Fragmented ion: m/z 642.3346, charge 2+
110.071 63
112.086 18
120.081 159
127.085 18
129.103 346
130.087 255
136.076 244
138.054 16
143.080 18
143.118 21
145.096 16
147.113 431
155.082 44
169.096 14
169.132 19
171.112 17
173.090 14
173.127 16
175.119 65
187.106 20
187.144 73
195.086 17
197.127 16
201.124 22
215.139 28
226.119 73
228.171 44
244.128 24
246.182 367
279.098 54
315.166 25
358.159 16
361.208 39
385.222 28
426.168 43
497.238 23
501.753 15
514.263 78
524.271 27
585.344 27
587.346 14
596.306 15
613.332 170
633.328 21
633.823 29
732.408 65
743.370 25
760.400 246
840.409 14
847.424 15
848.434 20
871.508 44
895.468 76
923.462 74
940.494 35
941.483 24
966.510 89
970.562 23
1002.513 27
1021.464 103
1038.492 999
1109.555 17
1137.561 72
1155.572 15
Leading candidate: RVEEVFYDVK [0.99]
Formula: C59H90N14O18 | Theoretical neutral mass: 1282.6558 Da | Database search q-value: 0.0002 | Neutral mass: 1282.655 Da | Residues whose order the peaks leave open: R1-E3
Explained peaks:
110.071 63 unassigned
112.086 18 immonium R-NH3
120.081 159 immonium F
127.085 18 unassigned
129.103 346 y1-H2O
130.087 255 y1-NH3
136.076 244 immonium Y
138.054 16 unassigned
143.080 18 unassigned
143.118 21 unassigned
145.096 16 unassigned
147.113 431 y1
155.082 44 unassigned
169.096 14 unassigned
169.132 19 unassigned
171.112 17 unassigned
173.090 14 unassigned
173.127 16 unassigned
175.119 65 unassigned
187.106 20 unassigned
187.144 73 unassigned
195.086 17 unassigned
197.127 16 unassigned
201.124 22 unassigned
215.139 28 unassigned
226.119 73 unassigned
228.171 44 y2-H2O
244.128 24 unassigned
246.182 367 y2
279.098 54 int YD
315.166 25 unassigned
358.159 16 int VEE
361.208 39 y3
385.222 28 b3
426.168 43 int FYD
497.238 23 b4-NH3
501.753 15 unassigned
514.263 78 b4
524.271 27 y4
585.344 27 unassigned
587.346 14 unassigned
596.306 15 b5-NH3
613.332 170 b5
633.328 21 parent-H2O++
633.823 29 parent-NH3++
732.408 65 a6
743.370 25 b6-NH3
760.400 246 b6
840.409 14 unassigned
847.424 15 unassigned
848.434 20 unassigned
871.508 44 unassigned
895.468 76 a7
923.462 74 b7
940.494 35 unassigned
941.483 24 unassigned
966.510 89 unassigned
970.562 23 unassigned
1002.513 27 unassigned
1021.464 103 b8-NH3
1038.492 999 b8
1109.555 17 y9-H2O
1137.561 72 b9
1155.572 15 unassigned

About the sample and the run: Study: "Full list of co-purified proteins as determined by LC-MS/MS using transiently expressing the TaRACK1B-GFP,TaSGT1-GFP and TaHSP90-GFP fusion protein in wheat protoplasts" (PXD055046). Organism(s): Triticum aestivum. Sample details: material: protoplasts; genotype: transient expression of TaSGT1-GFP; treatment: bait TaSGT1-GFP; time: 16 h after transfection; extract: immunoprecipitation eluate. Proteins were proteolysed with trypsin. Precursors were fragmented using HCD.